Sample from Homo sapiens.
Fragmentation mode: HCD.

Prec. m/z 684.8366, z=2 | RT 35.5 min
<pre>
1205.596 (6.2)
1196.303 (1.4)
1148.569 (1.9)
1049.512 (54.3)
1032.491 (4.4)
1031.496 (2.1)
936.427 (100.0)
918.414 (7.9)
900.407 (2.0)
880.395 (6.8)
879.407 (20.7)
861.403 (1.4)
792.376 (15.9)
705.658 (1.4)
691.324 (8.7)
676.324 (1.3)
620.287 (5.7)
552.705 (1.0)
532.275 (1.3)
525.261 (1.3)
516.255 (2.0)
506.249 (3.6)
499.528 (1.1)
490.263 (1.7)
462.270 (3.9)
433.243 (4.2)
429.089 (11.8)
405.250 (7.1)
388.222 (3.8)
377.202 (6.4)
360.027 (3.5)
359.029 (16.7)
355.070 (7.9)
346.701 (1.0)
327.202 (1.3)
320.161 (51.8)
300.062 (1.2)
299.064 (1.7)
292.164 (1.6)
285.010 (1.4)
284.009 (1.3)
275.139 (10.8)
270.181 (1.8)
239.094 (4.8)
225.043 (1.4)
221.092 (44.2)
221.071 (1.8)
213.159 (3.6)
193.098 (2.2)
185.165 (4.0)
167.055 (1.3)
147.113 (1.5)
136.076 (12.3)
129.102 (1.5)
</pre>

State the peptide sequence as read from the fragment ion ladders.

The precursor, m/z 684.8366 with charge state 2+, has neutral mass 1367.659 Da.

Stepping through the y ions from the C-terminus, beginning from water plus a proton (19.018):
y1 147.113: +128.095 = K
y3 377.202: +230.089 = a mass that would fit E + T, or M + V
y4 506.249: +129.047 = E
y5 620.287: +114.038 = N
y6 691.324: +71.037 = A
y7 792.376: +101.052 = T
y8 879.407: +87.031 = S
y9 936.427: +57.020 = G
y10 1049.512: +113.085 = L/I
y11 1148.569: +99.057 = V
y12 1205.596: +57.027 = G
From the final y ion to the full peptide (MH+): 163.07 = Y

b ladder, read from the N-terminal end, beginning with a proton (1.007):
b2 221.092: +220.085 = a mass that would fit G + Y
b3 320.161: +99.069 = V
b4 433.243: +113.082 = L/I
b5 490.263: +57.020 = G

These steps get as far as YGVLGSTANE{230.089}K, leaving the gaps open. I and L are not distinguished.

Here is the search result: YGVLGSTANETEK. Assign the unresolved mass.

230.089 = TE (calculated 230.090)
Total: 1367.657 Da calculated, 1367.659 Da from the precursor.

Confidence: almost certain, 99%
Labelled peaks:
* 147.113 = y1
* 377.202 = y3
* 506.249 = y4
* 620.287 = y5
* 691.324 = y6
* 792.376 = y7
* 879.407 = y8
* 936.427 = y9
* 1049.512 = y10
* 525.261 = y10^2
* 1148.569 = y11
* 1205.596 = y12
* 221.092 = b2
* 320.161 = b3
* 433.243 = b4
* 490.263 = b5
* 129.102 = y1-H2O
* 861.403 = y8-H2O
* 918.414 = y9-H2O
* 1031.496 = y10-H2O
* 1032.491 = y10-NH3
* 516.255 = y10-H2O^2
* 193.098 = a2
* 292.164 = a3
* 405.250 = a4
* 462.270 = a5
* 676.324 = precursor-NH3^2
* 185.165 = int. VL-CO
* 213.159 = int. VL
* 270.181 = int. GVL
* 327.202 = int. GVLG
* 136.076 = imm. Y